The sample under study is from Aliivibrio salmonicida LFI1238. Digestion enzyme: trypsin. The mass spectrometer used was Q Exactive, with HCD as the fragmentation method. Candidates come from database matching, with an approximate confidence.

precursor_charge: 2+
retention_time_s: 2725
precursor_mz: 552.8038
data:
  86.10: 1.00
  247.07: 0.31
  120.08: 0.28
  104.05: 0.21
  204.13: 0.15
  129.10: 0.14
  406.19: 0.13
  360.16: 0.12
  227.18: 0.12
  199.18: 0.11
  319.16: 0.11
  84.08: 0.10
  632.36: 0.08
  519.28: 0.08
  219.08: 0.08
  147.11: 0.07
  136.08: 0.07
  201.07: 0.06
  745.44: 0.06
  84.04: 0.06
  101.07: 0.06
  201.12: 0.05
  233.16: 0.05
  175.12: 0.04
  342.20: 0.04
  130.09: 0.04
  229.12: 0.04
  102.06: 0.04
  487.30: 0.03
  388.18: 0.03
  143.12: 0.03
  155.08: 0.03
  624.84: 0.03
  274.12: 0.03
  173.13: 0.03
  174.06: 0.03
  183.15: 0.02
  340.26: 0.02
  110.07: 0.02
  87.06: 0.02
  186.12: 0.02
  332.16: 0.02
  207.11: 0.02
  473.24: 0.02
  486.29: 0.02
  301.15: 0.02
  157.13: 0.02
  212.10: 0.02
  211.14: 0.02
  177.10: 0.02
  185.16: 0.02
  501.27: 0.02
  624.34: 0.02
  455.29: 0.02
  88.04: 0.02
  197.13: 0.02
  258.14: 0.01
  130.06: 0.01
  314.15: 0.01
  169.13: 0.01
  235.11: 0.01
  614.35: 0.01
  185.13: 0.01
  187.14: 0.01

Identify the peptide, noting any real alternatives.
MDILLLSN[Deamidated]GK - 0.99

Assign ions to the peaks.
imm(L/I) (86.10), b2 (247.07), imm(M) (104.05), y2 (204.13), y1-H2O (129.10), y4 (406.19), b3 (360.16), internal-IL (227.18), internal-IL-CO (199.18), y3 (319.16), imm(K-NH3) (84.08), y6 (632.36), y5 (519.28), a2 (219.08), y1 (147.11), y7 (745.44), internal-LS (201.12), internal-DIL (342.20), y1-NH3 (130.09), internal-DI (229.12), y4-H2O (388.18), internal-LS-CO (173.13), internal-ILL (340.26), y2-H2O (186.12), a3 (332.16), b4 (473.24), y3-H2O (301.15), y5-H2O (501.27), internal-DILL (455.29), imm(D) (88.04), y6-H2O (614.35)

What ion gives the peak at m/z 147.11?
m/z 147.11 is labelled y1, which refers to the last residue (K), charge 1+.

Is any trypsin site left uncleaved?
No site was missed.

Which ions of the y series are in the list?
y1, y2, y3, y4, y5, y6 and y7.